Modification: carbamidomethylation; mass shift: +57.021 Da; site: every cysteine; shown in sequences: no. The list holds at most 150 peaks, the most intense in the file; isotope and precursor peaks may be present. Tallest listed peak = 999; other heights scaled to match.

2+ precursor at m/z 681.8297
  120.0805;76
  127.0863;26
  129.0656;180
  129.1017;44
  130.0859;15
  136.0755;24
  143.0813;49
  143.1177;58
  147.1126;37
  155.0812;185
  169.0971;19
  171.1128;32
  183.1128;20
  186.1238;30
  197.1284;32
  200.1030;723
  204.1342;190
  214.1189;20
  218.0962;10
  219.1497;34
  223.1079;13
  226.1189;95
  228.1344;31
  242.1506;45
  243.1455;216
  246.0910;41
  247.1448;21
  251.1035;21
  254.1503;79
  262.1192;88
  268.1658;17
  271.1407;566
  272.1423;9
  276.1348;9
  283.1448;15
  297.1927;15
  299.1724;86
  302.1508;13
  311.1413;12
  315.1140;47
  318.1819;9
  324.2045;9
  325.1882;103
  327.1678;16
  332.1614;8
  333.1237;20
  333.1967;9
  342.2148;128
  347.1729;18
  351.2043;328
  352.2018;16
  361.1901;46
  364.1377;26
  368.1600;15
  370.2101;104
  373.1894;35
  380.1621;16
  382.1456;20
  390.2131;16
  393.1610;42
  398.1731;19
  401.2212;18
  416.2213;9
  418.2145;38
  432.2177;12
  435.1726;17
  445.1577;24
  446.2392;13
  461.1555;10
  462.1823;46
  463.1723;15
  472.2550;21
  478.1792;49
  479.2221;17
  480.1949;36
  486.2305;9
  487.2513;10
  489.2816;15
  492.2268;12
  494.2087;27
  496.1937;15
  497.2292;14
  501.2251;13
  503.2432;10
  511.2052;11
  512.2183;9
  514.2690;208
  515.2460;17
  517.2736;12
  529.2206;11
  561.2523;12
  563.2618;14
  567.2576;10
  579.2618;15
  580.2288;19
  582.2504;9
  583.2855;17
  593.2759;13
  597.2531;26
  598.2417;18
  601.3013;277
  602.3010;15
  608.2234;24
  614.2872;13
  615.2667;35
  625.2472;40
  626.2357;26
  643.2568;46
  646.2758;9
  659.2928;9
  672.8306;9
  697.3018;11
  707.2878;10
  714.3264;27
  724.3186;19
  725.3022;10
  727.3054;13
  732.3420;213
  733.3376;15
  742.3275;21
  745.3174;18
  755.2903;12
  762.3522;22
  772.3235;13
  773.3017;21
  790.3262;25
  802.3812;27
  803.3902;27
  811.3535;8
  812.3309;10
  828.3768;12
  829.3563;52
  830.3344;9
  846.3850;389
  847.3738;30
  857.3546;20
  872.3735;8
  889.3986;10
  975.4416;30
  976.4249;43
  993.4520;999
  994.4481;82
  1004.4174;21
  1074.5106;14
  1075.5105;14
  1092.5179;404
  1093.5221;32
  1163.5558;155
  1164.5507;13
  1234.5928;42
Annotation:
120.0805  immonium F
129.0656  b2
129.1017  y1-H2O
130.0859  y1-NH3
136.0755  immonium Y
143.0813  int. AA
143.1177  int. AV-CO
147.1126  y1
171.1128  int. AV
186.1238  y2-H2O
200.1030  b3
204.1342  y2
214.1189  int. AAA
218.0962  int. NM-CO
219.1497  int. VF-CO
223.1079  int. SY-CO
242.1506  int. AAV
243.1455  a4
246.0910  int. NM
247.1448  int. VF
251.1035  int. SY
262.1192  int. FN
271.1407  b4
272.1423  b4 M+1
283.1448  int. YF-CO
311.1413  int. YF
315.1140  int. NMS-H2O
318.1819  int. AVF
333.1237  int. NMS
342.2148  a5
351.2043  y3
352.2018  b5-H2O
361.1901  int. VFN
368.1600  int. YFG
370.2101  b5
380.1621  int. SYF-H2O
382.1456  int. MSY
393.1610  int. FNM
398.1731  int. SYF
480.1949  int. FNMS
489.2816  a6
492.2268  int. VFNM
497.2292  y8(2+)
514.2690  y4
517.2736  b6
583.2855  y5-H2O
601.3013  y5
602.3010  y5 M+1
614.2872  b7-NH3
672.8306  prec-H2O(2+)
714.3264  y6-H2O
732.3420  y6
762.3522  b8
828.3768  y7-H2O
829.3563  y7-NH3
846.3850  y7
975.4416  y8-H2O
976.4249  y8-NH3
993.4520  y8
994.4481  y8 M+1
1074.5106  y9-H2O
1075.5105  y9-NH3
1092.5179  y9
1093.5221  y9 M+1
1163.5558  y10
1164.5507  y10 M+1
1234.5928  y11
Best match: GAAAVFNMSYFGK
Probability: 99%
Next best: -
Share of listed intensity explained: 77%
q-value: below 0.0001

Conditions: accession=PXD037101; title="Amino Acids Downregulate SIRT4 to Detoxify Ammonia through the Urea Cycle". Source organism: Mus musculus. Experimental condition: material: liver; extract: carbamyl-lysine peptide immunoenrichment. Digestion protease: trypsin. Instrument used: Orbitrap Fusion Lumos. Fragmentation used: HCD.